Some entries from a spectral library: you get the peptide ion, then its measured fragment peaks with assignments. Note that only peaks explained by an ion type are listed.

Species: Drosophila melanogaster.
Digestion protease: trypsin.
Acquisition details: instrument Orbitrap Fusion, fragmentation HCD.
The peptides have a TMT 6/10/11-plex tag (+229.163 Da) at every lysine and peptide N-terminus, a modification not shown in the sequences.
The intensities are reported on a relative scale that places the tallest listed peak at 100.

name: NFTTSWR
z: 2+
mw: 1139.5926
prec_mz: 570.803
peaks:
  120.081: 4  # Imm-F
  158.092: 27  # y1-NH3
  159.092: 87  # Imm-W
  175.119: 100  # y1
  230.170: 68  # cleaved tag
  246.124: 15  # internal SW-CO
  274.118: 17  # internal SW
  316.218: 16  # a1
  344.172: 37  # y2-NH3
  344.213: 52  # b1
  361.198: 15  # y2
  431.203: 13  # y3-NH3
  448.230: 11  # y3
  463.286: 19  # a2
  491.281: 38  # b2
  532.251: 6  # y4-NH3
  549.277: 8  # y4
  561.798: 22  # parent-H2O²⁺
  562.291: 21  # parent-NH3²⁺
  564.334: 8  # a3
  574.318: 9  # b3-H2O
  592.329: 47  # b3
  650.326: 20  # y5
  665.382: 13  # a4
  675.366: 25  # b4-H2O
  693.377: 58  # b4
  752.414: 25  # a5
  762.398: 41  # b5-H2O
  780.409: 77  # b5
  797.394: 32  # y6
  948.479: 5  # b6-H2O
Confidence: 99%

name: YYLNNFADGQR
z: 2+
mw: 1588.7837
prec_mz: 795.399
peaks:
  120.081: 9  # Imm-F
  136.076: 4  # Imm-Y
  158.092: 6  # y1-NH3
  175.119: 26  # y1
  186.087: 6  # internal GQ
  229.093: 3  # internal NN
  230.170: 77  # cleaved tag
  286.150: 3  # y2-NH3
  303.177: 2  # y2
  343.171: 5  # y3-NH3
  360.198: 100  # y3
  365.238: 19  # a1
  376.160: 2  # internal NNF
  393.233: 34  # b1
  458.199: 5  # y4-NH3
  475.225: 4  # y4
  528.301: 10  # a2
  546.262: 4  # y5
  556.296: 32  # b2
  641.386: 5  # a3
  669.380: 16  # b3
  693.331: 4  # y6
  755.428: 2  # a4
  783.423: 18  # b4
  786.886: 4  # parent-NH3²⁺
  790.346: 4  # y7-NH3
  807.373: 5  # y7
  869.471: 6  # a5
  880.435: 2  # b5-NH3
  897.465: 21  # b5
  904.389: 4  # y8-NH3
  921.416: 9  # y8
  1016.538: 5  # a6
  1034.500: 9  # y9
  1044.535: 7  # b6
  1115.572: 3  # b7
  1197.562: 13  # y10
  1213.570: 2  # b8-NH3
  1230.597: 11  # b8
Confidence: 99%

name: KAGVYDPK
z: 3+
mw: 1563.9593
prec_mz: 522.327
peaks:
  136.076: 2  # Imm-Y
  230.170: 22  # cleaved tag
  237.168: 4  # y2²⁺
  294.218: 5  # b1²⁺
  329.736: 3  # b2²⁺
  358.247: 15  # b3²⁺
  376.276: 9  # y1
  407.781: 10  # b4²⁺
  473.328: 100  # y2
  489.313: 6  # b5²⁺
  516.325: 1  # parent-H2O³⁺
  546.827: 63  # b6²⁺
  559.434: 1  # a1
  587.429: 4  # b1
  588.356: 4  # y3
  658.466: 2  # b2
  715.488: 4  # b3
  751.420: 4  # y4
  786.562: 3  # a4
  814.556: 4  # b4
  907.509: 2  # y6
  977.620: 2  # b5
  978.547: 2  # y7
  1092.647: 14  # b6
Confidence: 99%

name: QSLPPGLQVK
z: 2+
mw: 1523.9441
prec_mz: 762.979
peaks:
  230.170: 81  # cleaved tag
  330.233: 17  # a1
  358.228: 39  # b1
  365.217: 5  # internal LPPG
  376.275: 42  # y1
  417.265: 16  # a2
  427.249: 11  # b2-H2O
  435.783: 6  # y6²⁺
  445.260: 97  # b2
  475.343: 22  # y2
  484.309: 23  # y7²⁺
  493.276: 11  # internal PPGLQ
  530.349: 44  # a3
  540.333: 16  # b3-H2O
  558.344: 73  # b3
  592.344: 11  # internal PPGLQV
  603.402: 18  # y3
  655.396: 7  # b4
  716.486: 5  # y4
  773.507: 16  # y5
  870.560: 36  # y6
  967.612: 100  # y7
  1080.697: 5  # y8
  1081.698: 5  # y8 13C
  1167.730: 5  # y9
  1168.732: 6  # y9 13C
Confidence: 99%

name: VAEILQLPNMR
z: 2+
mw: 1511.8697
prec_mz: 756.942
peaks:
  158.092: 6  # y1-NH3
  175.119: 28  # y1
  184.108: 2  # internal PN-CO
  201.087: 4  # internal AE
  212.103: 21  # internal PN
  230.170: 100  # cleaved tag
  242.150: 8  # internal LQ
  289.133: 9  # y2-NH3
  301.243: 46  # a1
  306.159: 8  # y2
  314.171: 9  # internal AEI
  329.238: 49  # b1
  343.143: 10  # internal PNM
  355.234: 6  # internal ILQ
  372.280: 5  # a2
  400.276: 25  # b2
  403.176: 12  # y3-NH3
  427.255: 6  # internal AEIL
  484.276: 3  # y8-NH3²⁺
  500.228: 46  # y4-NH3
  501.323: 13  # a3
  517.255: 39  # y4
  529.318: 77  # b3
  613.312: 10  # y5-NH3
  614.408: 9  # a4
  630.339: 16  # y5
  642.402: 67  # b4
  741.370: 3  # y6-NH3
  747.937: 3  # parent-H2O²⁺
  748.432: 5  # parent-NH3²⁺
  855.550: 10  # a6
  871.482: 26  # y7
  883.545: 63  # b6
  968.634: 3  # a7
  984.566: 31  # y8
  996.629: 21  # b7
  1095.597: 2  # y9-H2O
  1113.609: 19  # y9
  1184.645: 59  # y10
Confidence: 99%